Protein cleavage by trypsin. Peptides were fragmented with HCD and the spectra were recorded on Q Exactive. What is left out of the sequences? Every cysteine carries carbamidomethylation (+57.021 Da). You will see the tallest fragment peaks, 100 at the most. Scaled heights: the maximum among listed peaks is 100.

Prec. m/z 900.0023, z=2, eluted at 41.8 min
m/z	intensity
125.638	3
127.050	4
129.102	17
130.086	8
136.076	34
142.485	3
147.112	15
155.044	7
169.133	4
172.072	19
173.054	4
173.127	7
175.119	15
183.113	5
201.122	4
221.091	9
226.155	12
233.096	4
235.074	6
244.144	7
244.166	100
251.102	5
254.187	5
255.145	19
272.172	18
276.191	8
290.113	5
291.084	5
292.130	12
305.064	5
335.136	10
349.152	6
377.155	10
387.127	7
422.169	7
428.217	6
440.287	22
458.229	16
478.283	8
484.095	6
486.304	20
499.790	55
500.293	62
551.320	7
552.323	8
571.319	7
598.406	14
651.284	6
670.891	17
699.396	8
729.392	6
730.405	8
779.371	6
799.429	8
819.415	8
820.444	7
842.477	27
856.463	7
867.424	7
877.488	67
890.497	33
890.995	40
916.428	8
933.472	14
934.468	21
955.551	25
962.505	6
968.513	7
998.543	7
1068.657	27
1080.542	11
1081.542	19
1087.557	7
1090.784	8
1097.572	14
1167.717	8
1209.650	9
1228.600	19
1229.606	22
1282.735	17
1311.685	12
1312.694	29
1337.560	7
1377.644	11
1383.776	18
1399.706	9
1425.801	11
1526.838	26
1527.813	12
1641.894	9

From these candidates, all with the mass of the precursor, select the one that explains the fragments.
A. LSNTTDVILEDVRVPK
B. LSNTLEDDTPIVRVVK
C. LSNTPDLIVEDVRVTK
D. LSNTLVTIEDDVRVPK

A, i.e. LSNTTDVILEDVRVPK.

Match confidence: 0.99
Marked peaks: 129.10 -> y1-H2O, 130.09 -> y1-NH3, 147.11 -> y1, 173.13 -> a2, 183.11 -> b2-H2O, 201.12 -> b2, 226.16 -> y2-H2O, 244.17 -> y2, 478.28 -> y8++, 598.41 -> y5, 842.48 -> y7, 891.00 -> precursor-H2O++, 955.55 -> y8, 1068.66 -> y9, 1167.72 -> y10, 1282.74 -> y11, 1383.78 -> y12